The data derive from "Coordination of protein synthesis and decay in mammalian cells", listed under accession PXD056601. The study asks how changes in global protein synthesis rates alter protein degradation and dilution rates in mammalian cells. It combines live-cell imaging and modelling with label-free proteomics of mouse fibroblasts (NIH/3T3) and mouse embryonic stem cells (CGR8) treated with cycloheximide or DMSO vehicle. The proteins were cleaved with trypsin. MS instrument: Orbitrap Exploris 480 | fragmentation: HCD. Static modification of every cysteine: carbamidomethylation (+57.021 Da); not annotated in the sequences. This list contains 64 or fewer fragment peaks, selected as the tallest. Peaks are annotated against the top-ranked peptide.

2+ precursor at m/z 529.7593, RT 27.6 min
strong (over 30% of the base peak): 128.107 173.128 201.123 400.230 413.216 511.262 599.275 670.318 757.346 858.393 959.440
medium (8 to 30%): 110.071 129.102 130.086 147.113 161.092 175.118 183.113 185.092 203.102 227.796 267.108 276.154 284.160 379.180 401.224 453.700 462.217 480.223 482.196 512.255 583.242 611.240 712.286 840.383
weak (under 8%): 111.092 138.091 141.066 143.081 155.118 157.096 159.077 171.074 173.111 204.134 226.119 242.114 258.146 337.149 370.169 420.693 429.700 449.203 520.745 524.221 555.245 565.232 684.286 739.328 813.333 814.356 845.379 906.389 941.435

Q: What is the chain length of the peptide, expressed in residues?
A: 10 residues in total.

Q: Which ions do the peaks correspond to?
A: y1 (147.113), y2 (276.154), y3 (413.216), y5 (599.275), y6 (670.318), y7 (757.346), y7²⁺ (379.180), y8 (858.393), y8²⁺ (429.700), y9 (959.440), y9²⁺ (480.223), b2 (201.123), y1-H2O (129.102), y1-NH3 (130.086), y2-H2O (258.146), y7-H2O (739.328), y7-H2O²⁺ (370.169), y8-H2O (840.383), y8-H2O²⁺ (420.693), y9-H2O (941.435), b2-H2O (183.113), b3-H2O (284.160), a2 (173.128), prec-H2O²⁺ (520.745), int SA-H2O (141.066), int SA (159.077), int TT-H2O (185.092), int TT (203.102), int EH (267.108), H immonium (110.071)

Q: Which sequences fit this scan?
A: VTTSAGEHEK
Confidence: 0.99
Not ruled out: nothing close

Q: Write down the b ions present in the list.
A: b2.